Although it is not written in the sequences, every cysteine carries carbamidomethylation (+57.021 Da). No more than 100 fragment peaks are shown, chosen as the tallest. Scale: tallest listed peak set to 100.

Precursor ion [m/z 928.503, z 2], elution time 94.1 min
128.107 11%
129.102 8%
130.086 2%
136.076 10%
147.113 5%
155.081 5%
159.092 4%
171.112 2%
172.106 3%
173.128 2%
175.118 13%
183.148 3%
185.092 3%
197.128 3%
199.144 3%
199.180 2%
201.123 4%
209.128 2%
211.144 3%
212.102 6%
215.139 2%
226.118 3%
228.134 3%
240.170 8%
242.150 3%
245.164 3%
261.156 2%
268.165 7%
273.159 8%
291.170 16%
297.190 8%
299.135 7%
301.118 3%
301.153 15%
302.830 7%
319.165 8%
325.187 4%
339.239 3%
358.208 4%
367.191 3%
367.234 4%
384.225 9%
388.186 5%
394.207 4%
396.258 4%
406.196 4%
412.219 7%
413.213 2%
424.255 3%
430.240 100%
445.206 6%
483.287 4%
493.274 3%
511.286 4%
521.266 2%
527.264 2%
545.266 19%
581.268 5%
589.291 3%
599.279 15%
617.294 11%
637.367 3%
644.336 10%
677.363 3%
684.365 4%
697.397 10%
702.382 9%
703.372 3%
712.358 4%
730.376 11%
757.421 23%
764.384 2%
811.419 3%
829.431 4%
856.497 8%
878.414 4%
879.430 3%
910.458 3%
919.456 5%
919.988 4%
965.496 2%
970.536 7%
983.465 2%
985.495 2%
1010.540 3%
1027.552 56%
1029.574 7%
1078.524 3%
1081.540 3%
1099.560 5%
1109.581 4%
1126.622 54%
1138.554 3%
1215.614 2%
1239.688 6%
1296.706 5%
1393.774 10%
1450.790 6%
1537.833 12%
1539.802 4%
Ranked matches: {"[Acetyl]-LYSGPGIVGNVLVDPSAR": "leaning"}
Measured neutral mass: 1854.991 Da
Ion assignments:
175.118,y1
430.240,y4
545.266,y5
644.336,y6
757.421,y7
856.497,y8
970.536,y9
1027.552,y10
1126.622,y11
1239.688,y12
1296.706,y13
1393.774,y14
697.397,y14^2
1450.790,y15
1537.833,y16
319.165,b2
406.196,b3
617.294,b6
730.376,b7
829.431,b8
1099.560,b11
413.213,y4-NH3
527.264,y5-H2O
1010.540,y10-NH3
1109.581,y11-NH3
301.153,b2-H2O
388.186,b3-H2O
445.206,b4-H2O
599.279,b6-H2O
712.358,b7-H2O
811.419,b8-H2O
983.465,b10-NH3
128.107,a1
291.170,a2
702.382,a7
919.988,precursor-NH3^2
155.081,internal GP
171.112,internal GI
185.092,internal PS
212.102,internal GPG
268.165,internal PGI
299.135,internal SGPG
325.187,internal GPGI
367.234,internal PGIV
384.225,internal IVGN
424.255,internal PGIVG
136.076,immonium Y

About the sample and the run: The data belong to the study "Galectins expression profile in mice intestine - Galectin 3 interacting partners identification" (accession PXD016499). The biological material was derived from Mus musculus. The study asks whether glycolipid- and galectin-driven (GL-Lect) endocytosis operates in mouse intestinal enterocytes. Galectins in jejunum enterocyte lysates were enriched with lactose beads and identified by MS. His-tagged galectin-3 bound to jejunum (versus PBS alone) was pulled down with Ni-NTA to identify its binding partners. Conditions of this sample: strain: C57BL/6; material: jejunum enterocytes. Proteolysis was carried out with trypsin. MS/MS fragmentation: HCD.